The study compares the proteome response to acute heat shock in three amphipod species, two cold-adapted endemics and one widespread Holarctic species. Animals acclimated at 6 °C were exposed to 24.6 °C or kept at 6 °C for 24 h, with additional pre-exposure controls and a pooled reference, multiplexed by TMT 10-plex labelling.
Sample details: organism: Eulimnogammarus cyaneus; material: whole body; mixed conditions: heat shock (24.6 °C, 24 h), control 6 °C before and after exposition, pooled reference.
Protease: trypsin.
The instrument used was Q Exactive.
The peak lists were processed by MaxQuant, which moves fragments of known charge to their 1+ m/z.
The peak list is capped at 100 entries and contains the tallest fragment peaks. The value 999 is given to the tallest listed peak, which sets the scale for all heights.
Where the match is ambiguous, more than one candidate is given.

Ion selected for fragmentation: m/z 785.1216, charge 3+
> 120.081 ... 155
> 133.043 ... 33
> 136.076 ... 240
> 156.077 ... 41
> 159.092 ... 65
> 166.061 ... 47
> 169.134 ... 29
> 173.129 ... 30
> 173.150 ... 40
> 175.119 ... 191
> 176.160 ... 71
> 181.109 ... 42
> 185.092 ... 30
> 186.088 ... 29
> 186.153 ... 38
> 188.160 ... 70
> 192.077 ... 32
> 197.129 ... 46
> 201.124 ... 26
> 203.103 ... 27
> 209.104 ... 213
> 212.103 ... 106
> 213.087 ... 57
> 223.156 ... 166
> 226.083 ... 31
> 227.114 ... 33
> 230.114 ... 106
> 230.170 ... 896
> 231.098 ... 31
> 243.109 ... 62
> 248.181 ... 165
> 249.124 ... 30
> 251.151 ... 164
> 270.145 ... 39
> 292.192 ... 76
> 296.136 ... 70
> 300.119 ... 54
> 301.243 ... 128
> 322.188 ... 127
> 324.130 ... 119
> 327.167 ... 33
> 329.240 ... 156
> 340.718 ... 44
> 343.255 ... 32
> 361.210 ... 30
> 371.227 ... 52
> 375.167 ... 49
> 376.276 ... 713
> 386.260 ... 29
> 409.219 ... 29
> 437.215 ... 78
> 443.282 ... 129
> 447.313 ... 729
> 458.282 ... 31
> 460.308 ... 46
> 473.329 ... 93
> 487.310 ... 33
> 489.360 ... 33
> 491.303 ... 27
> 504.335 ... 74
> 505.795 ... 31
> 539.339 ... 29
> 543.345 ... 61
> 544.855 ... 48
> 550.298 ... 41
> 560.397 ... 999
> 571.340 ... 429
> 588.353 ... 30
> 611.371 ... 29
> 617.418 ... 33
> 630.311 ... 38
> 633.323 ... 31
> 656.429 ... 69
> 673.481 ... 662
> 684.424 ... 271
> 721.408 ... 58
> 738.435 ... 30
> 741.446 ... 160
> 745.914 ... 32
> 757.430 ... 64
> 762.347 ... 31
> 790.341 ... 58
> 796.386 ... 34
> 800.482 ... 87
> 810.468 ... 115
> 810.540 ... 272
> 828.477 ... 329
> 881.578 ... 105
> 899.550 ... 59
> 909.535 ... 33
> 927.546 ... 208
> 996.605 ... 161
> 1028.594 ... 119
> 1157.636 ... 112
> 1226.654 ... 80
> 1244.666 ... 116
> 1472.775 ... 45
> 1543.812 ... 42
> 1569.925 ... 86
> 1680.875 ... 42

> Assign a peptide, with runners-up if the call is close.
{"[TMT6plex]-VNQIGSVTESIN[Deamidated]AHLLAK[TMT6plex]": "99%"}

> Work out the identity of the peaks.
[(173.129, "internal-VT-CO"), (181.109, "internal-AH-CO"), (201.124, "internal-VT"), (203.103, "internal-TE-CO"), (209.104, "internal-AH"), (213.087, "internal-TE-H2O"), (223.156, "internal-HL-CO"), (230.170, "whole tag"), (231.098, "internal-TE"), (243.109, "internal-NQ"), (251.151, "internal-HL"), (301.243, "a1"), (322.188, "internal-AHL"), (324.130, "internal-N[Deamidated]AH"), (329.240, "b1"), (376.276, "y1"), (437.215, "internal-IN[Deamidated]AH"), (443.282, "b2"), (447.313, "y2"), (543.345, "a3"), (560.397, "y3"), (571.340, "b3"), (656.429, "a4"), (673.481, "y4"), (684.424, "b4"), (741.446, "b5"), (800.482, "a6"), (810.468, "b6-H2O"), (810.540, "y5"), (828.477, "b6"), (881.578, "y6"), (899.550, "a7"), (909.535, "b7-H2O"), (927.546, "b7"), (996.605, "y7"), (1028.594, "b8"), (1157.636, "b9"), (1226.654, "b10-H2O"), (1244.666, "b10"), (1472.775, "b12"), (1543.812, "b13"), (1680.875, "b14")]

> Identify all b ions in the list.
b1, b2, b3, b4, b5, b6, b7, b8, b9, b10, b12, b13 and b14.

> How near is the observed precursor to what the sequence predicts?
The calculated m/z is 785.1212, so the error is +0.5 ppm.

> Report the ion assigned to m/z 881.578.
The identity of the m/z 881.578 peak is y6: the last 6 residues (AHLLAK), charge 1+.